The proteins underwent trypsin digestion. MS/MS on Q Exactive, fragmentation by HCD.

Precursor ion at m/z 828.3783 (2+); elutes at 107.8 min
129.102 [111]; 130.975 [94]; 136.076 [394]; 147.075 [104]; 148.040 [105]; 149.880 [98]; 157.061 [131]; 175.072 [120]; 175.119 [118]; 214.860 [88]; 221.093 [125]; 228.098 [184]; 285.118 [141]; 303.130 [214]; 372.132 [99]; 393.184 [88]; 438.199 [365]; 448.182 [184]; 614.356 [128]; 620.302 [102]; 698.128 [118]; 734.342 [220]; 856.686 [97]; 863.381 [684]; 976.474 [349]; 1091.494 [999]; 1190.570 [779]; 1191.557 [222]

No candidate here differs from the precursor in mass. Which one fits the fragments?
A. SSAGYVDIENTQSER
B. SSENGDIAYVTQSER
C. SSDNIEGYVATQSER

SSAGYVDIENTQSER, listed as A. In terms of matched b and y ions, the counts are 9 for A, 3 for B and 3 for C.

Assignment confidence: very high, 99%
Ions assigned: 136.076 = immonium Y; 147.075 = a(2); 157.061 = b(2)-H2O; 175.072 = b(2); 175.119 = y(1); 221.093 = int. GY; 228.098 = b(3)-H2O; 285.118 = b(4)-H2O; 303.130 = b(4); 448.182 = b(5)-H2O; 620.302 = y(5); 734.342 = y(6); 863.381 = y(7); 976.474 = y(8); 1091.494 = y(9); 1190.570 = y(10)